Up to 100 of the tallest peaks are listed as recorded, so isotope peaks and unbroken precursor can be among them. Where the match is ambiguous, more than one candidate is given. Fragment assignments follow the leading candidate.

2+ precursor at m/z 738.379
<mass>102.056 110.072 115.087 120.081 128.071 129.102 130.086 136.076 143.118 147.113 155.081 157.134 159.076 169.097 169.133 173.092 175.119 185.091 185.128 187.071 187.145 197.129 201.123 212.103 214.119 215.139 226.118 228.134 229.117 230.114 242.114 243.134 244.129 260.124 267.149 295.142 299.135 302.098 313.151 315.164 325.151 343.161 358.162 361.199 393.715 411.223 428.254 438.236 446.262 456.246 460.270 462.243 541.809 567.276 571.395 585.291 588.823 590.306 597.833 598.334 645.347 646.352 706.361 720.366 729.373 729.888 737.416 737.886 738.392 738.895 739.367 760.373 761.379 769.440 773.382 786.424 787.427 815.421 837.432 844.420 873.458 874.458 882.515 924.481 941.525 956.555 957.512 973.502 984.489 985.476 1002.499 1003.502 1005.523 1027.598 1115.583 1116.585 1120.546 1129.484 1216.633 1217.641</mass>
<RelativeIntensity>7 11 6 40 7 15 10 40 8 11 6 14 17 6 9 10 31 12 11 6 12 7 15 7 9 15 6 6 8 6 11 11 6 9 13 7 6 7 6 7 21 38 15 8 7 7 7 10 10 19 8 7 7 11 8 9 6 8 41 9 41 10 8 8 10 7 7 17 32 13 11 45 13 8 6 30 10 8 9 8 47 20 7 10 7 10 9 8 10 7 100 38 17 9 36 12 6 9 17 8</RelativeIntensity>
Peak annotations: y1 +R (175.119) | y2 +W (361.199) | y3 +V (460.270) | y5 +GQ (645.347) | y6 +D (760.373) | y7 +I (873.458) | y8 +E (1002.499) | y10 +TI (1216.633) | b2 +TG (159.076) | b3 +T (260.124) | y8-H2O (984.489) | y8-NH3 (985.476) | b3-H2O (242.114) | b4-H2O (343.161) | b5-H2O (456.246) | b6-H2O (585.291) | precursor-H2O^2 (729.373) | int EID (358.162) | imm(E) (102.056) | y5 13C (646.352) | y6 13C (761.379) | y7 13C (874.458) | y8 13C (1003.502) | y10 13C (1217.641)
Match: TGTTIEIDGQVWR, probability 65%; TGTTIELDGQVWR, probability 35%
The sequence fits with Ile and with Leu.

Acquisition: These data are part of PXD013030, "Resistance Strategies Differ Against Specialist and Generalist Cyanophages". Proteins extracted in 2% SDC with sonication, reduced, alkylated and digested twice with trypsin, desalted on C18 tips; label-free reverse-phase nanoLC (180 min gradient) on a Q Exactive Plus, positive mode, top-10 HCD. Experimental condition: organism: Synechococcus; treatment: cyanophage infection. The protease here was trypsin. Fragmentation was done with HCD.